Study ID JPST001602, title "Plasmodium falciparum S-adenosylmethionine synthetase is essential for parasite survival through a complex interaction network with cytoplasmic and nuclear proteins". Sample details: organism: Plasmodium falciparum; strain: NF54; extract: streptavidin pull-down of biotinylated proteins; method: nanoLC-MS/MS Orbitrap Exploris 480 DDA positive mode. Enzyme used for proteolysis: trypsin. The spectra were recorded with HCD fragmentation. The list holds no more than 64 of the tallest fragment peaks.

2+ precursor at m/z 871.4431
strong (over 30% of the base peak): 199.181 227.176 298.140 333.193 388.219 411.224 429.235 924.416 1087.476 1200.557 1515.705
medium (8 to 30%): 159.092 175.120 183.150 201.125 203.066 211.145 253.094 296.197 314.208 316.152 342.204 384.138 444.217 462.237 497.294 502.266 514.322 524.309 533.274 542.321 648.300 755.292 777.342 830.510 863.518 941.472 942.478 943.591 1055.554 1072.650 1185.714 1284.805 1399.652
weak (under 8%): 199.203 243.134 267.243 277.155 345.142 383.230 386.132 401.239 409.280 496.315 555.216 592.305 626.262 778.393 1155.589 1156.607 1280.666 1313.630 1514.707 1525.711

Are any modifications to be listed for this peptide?
No reportable modification.

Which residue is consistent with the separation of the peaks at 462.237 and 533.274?
Difference 71.037, in line with alanine (A) (residue mass 71.037).

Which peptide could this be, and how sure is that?
LIDSLIYFEDAEWK
Estimated confidence: very strong, 99%

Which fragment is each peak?
m/z 333.19: y2
m/z 462.24: y3
m/z 533.27: y4
m/z 648.30: y5
m/z 777.34: y6
m/z 924.42: y7
m/z 1087.48: y8
m/z 1200.56: y9
m/z 1515.71: y12
m/z 227.18: b2
m/z 342.20: b3
m/z 429.24: b4
m/z 542.32: b5
m/z 411.22: b4-H2O
m/z 524.31: b5-H2O
m/z 199.18: a2
m/z 314.21: a3
m/z 401.24: a4
m/z 514.32: a5
m/z 201.13: SL internal
m/z 203.07: DS internal
m/z 277.16: IY internal
m/z 298.14: IDS-H2O internal
m/z 316.15: IDS internal
m/z 159.09: imm(W)

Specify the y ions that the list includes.
y2, y3, y4, y5, y6, y7, y8, y9 and y12.

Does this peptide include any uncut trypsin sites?
None were missed.